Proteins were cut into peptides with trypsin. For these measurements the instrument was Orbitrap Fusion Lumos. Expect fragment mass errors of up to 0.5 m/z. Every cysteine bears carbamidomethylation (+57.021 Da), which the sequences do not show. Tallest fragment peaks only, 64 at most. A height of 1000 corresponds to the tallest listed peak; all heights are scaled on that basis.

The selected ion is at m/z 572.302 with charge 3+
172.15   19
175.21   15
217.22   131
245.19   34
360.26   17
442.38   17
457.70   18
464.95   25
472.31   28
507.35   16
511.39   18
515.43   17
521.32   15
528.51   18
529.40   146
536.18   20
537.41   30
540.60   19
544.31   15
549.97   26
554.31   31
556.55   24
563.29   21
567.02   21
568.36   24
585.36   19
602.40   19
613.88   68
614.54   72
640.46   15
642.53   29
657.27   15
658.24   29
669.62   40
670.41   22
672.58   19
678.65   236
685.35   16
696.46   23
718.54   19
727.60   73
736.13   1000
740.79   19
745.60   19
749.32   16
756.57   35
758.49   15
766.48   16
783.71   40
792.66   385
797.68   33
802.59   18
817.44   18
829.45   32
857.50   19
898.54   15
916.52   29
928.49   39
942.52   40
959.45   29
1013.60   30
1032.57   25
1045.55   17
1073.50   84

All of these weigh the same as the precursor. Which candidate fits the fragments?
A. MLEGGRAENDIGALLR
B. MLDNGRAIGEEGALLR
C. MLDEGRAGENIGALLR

C
Series b and y, matched ions: 12 for A, 12 for B and 19 for C.

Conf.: confident, 99%
Matched peaks: 217.22 a2, 245.19 b2, 472.31 y4, 529.40 y5, 537.41 b10(2+), 642.53 y6, 678.65 y13(2+), 736.13 y14(2+), 756.57 y7, 792.66 y15(2+), 942.52 y9, 959.45 b9, 1013.60 y10, 1073.50 b10